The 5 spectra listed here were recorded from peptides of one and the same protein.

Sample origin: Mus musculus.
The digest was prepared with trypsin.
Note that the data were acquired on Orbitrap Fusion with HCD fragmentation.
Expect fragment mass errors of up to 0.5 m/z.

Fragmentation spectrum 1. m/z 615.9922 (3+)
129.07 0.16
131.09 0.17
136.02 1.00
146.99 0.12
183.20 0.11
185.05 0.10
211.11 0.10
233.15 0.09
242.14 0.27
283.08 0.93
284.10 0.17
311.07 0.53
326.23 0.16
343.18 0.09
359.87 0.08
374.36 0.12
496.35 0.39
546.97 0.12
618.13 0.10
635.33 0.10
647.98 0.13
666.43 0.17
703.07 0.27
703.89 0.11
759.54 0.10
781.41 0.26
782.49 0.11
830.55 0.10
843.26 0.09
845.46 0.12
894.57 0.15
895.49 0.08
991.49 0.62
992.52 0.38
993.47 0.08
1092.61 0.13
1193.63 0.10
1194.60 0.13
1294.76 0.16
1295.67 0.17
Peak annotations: y1 (146.99), y3 (374.36), y5 (666.43), y6 (781.41), y7 (894.57), y8 (991.49), y8++ (496.35), y9 (1092.61), y9++ (546.97), y10 (1193.63), y11 (1294.76), y11++ (647.98), b2 (311.07), y1-H2O (129.07), y12-H2O++ (703.07), y13-H2O++ (759.54), b5-H2O (635.33), a2 (283.08), immonium Y (136.02), y6 13C (782.49), y7 13C (895.49), y8 13C (992.52)
Putative peptide: YFLQTTTPLDYEKVK
Estimated confidence: 0.99

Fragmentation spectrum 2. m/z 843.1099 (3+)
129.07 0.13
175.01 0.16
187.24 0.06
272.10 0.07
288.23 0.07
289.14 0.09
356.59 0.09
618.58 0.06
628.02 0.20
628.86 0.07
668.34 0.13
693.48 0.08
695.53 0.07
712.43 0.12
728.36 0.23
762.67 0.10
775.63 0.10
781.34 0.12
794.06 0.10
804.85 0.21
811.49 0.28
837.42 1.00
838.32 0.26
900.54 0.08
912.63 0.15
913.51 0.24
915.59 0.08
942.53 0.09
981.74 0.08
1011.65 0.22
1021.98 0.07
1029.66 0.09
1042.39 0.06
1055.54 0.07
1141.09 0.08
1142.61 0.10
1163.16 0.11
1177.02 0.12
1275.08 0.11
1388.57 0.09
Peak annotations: y1 (175.01), y2 (288.23), y6 (728.36), y8 (913.51), y10 (1142.61), y12 (1388.57), b7 (712.43), b7++ (356.59), b8 (811.49), b9 (912.63), b10 (1011.65), b12++ (628.02), b13++ (693.48), b17++ (900.54), b22++ (1177.02), parent-H2O+++ (837.42)
Putative peptide: SARAQVVVTVKDMNDNAPTIEIR
Estimated confidence: 0.99

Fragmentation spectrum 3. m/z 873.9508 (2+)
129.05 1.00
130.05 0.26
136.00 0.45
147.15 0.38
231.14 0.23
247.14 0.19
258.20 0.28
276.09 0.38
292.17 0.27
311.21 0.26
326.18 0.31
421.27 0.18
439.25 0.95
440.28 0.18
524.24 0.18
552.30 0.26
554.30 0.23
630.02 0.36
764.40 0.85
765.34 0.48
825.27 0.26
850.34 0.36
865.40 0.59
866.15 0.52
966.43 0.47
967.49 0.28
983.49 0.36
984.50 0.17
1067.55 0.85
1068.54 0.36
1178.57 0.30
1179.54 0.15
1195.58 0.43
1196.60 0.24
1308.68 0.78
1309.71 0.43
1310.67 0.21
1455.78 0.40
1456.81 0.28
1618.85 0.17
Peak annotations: y1 (147.15), y2 (276.09), y4 (554.30), y6 (764.40), y7 (865.40), y8 (966.43), y9 (1067.55), y10 (1195.58), y11 (1308.68), y12 (1455.78), y13 (1618.85), b2 (292.17), b4 (552.30), b8 (983.49), y1-H2O (129.05), y2-H2O (258.20), y10-NH3 (1178.57), b3-H2O (421.27), a4 (524.24), y3 or b3 (439.25), immonium Y (136.00), y6 13C (765.34), y8 13C (967.49), b8 13C (984.50), y9 13C (1068.54), y10-NH3 13C (1179.54), y10 13C (1196.60), y11 13C (1309.71), y12 13C (1456.81)
Putative peptide: KYFLQTTTPLDYEK
Estimated confidence: 0.99

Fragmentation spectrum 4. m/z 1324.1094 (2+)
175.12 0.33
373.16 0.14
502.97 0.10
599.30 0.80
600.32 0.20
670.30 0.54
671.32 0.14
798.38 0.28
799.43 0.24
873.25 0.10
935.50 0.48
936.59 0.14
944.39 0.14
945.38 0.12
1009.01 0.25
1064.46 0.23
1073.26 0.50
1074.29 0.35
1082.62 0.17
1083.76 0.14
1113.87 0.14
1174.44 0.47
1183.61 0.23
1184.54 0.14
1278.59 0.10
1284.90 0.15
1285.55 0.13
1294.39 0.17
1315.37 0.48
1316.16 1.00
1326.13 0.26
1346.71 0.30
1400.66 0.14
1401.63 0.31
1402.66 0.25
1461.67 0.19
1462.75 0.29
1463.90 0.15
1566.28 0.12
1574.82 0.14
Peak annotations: y1 (175.12), y3 (373.16), y5 (599.30), y6 (670.30), y7 (798.38), y8 (935.50), y9 (1082.62), y10 (1183.61), y11 (1346.71), y12 (1461.67), y13 (1574.82), y18++ (1009.01), y21++ (1174.44), b9 (873.25), b10 (944.39), b11 or y19++ (1073.26), parent-H2O++ (1315.37), y5 13C (600.32), y6 13C (671.32), y8 13C (936.59), y9 13C (1083.76), y10 13C (1184.54)
Putative peptide: ANDSDQGANAEIDYTFHQAPEVVR
Estimated confidence: 0.99

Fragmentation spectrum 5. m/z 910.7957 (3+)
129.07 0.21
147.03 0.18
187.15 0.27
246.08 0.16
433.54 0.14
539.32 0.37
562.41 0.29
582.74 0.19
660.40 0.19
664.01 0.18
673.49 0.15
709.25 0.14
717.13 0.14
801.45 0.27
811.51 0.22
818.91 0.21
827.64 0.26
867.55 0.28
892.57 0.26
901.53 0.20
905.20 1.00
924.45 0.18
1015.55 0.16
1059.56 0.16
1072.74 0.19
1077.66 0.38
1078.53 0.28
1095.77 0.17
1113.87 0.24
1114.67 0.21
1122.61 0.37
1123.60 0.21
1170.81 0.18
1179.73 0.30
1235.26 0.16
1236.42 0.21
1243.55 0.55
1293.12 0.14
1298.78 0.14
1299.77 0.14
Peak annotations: y1 (147.03), y2 (246.08), y6 (673.49), y8 (867.55), y10 (1077.66), y10++ (539.32), b9++ (562.41), b10 (1236.42), b14++ (827.64), b20++ (1122.61), b22++ (1243.55), b23++ (1293.12), y1-H2O (129.07), y10-H2O (1059.56), y10 13C (1078.53)
Putative peptide: FERPTYEAELSENSPIGHSVIQVK
Estimated confidence: 0.99

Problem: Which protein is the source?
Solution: Protocadherin 1 (Pcdh1, F7BJK1).

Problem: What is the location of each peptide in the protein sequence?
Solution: FERPTYEAELSENSPIGHSVIQVK (119-142), ANDSDQGANAEIDYTFHQAPEVVR (143-166), SARAQVVVTVKDMNDNAPTIEIR (207-229), KYFLQTTTPLDYEK (294-307), YFLQTTTPLDYEKVK (295-309).

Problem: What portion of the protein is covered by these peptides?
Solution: Coverage: 87 of 1077 residues, 8%.